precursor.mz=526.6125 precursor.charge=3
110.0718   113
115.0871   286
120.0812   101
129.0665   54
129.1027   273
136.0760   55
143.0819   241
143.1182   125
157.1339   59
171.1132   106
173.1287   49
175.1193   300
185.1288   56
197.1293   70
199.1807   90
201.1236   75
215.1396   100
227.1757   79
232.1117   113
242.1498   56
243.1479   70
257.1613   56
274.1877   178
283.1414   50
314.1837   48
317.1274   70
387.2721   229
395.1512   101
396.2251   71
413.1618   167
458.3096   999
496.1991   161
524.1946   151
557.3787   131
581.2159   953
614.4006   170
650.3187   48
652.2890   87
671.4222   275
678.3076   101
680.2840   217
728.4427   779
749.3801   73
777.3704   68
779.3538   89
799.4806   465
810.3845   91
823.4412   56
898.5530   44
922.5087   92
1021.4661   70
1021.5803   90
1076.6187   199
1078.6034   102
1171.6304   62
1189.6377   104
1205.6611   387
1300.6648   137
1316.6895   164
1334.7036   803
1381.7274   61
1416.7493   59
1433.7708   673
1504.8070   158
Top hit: AAVEEGVVAGGGVALVR with an aluminium ion in place of three protons (+23.958 Da) (unlocalised)
Probability: 0.90
Precursor neutral mass: 1576.816 Da
Assignments:
y4	458.3096
b6	581.2159
y8	728.4427
y9	799.4806
y1	175.1193
a2	115.0871
y7	671.4222
b2	143.0819
y3	387.2721
b7	680.2840
y2	274.1877
y6	614.4006
a5	496.1991
b5	524.1946
y5	557.3787
AV-CO internal	143.1182
AV internal	171.1132
b4	395.1512
b8	779.3538
a7	652.2890
AL-CO internal	157.1339
AL internal	185.1288
y2-NH3	257.1613
b3	242.1498
AG internal	129.0665
y10	898.5530

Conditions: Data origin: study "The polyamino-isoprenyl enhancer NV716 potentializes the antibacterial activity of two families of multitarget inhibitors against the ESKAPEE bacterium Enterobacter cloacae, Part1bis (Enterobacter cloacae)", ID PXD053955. The sample material stems from Enterobacter cloacae. Experimental condition: strain: ATCC 23355; material: cell lysate; extract: streptavidin enrichment of click-labelled proteins. The digesting enzyme was trypsin. Mass spectrometer used: Q Exactive Plus. Processing: isotope clusters collapsed and converted to charge 1; other peaks left as measured.